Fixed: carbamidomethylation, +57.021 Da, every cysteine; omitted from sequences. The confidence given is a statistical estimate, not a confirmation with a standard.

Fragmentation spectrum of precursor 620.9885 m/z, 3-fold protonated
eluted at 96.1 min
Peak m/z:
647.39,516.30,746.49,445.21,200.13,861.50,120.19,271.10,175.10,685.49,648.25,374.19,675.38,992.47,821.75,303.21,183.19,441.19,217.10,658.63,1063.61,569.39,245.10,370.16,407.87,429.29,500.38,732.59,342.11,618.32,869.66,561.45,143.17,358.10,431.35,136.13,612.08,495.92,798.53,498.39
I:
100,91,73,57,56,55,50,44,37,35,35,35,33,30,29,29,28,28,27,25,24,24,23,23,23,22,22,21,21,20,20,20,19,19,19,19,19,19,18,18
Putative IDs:
1. AQAVAPFLAMDVMAAAGAR | 99%
Cleavages seen: 14 of 18 | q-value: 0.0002 | Observed mass: 1859.944 Da | Order not fixed by the main ion series: A1-Q2, P6-F7, D11-V12, G17-A18
Assignments: immonium F at 120.19, b3 2+ at 136.13, y1 at 175.10, b2-NH3 at 183.19, b2 at 200.13, b3 at 271.10, y3 at 303.21, b4 at 370.16, y4 at 374.19, y9 2+ at 431.35, b5 at 441.19, y5 at 445.21, y6-H2O at 498.39, y6 at 516.30, y7 at 647.39, y7 13C at 648.25, b7 at 685.49, y8 or y15 2+ at 746.49, b8 at 798.53, y9 at 861.50, b9 at 869.66, y10 at 992.47, y11 at 1063.61

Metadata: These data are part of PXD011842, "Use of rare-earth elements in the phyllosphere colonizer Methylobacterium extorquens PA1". The sample analysed here came from Methylorubrum extorquens PA1. Conditions of this sample: strain: PA1; material: bacterial cells. The digestion used trypsin. How were the spectra acquired? On Orbitrap Fusion, using HCD. MS2 resolution: low (0.5 m/z tolerance).